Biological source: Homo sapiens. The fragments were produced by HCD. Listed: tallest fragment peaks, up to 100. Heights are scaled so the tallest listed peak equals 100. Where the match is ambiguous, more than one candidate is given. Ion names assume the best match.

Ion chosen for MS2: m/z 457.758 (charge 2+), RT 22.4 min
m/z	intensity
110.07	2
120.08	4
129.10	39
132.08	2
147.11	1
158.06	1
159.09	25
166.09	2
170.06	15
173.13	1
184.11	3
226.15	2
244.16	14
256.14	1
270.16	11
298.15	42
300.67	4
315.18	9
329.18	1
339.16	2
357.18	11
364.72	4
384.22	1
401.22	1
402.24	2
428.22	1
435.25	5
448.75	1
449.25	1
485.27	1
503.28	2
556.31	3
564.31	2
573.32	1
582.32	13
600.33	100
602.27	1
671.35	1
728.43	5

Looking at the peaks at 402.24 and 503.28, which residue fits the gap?
A gap of 101.04 fits threonine (T), residue mass 101.05.

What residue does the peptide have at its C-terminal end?
K, lysine.

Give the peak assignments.
147.11 is y1 +K | 244.16 is y2 +P | 402.24 is y4 +GT | 503.28 is y5 +T | 600.33 is y6 +P | 300.67 is y6++ | 728.43 is y7 +K | 364.72 is y7++ | 315.18 is b2 +WK | 671.35 is b6 | 129.10 is y1-H2O | 226.15 is y2-H2O | 384.22 is y4-H2O | 485.27 is y5-H2O | 582.32 is y6-H2O | 298.15 is b2-NH3 | 448.75 is parent-H2O++ | 449.25 is parent-NH3++ | 357.18 is internal PTGT | 159.09 is immonium W

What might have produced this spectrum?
{"WKPTGTPK": 0.99}

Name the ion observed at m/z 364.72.
m/z 364.72 is due to y7++, that is, the last 7 residues (KPTGTPK), charge 2+.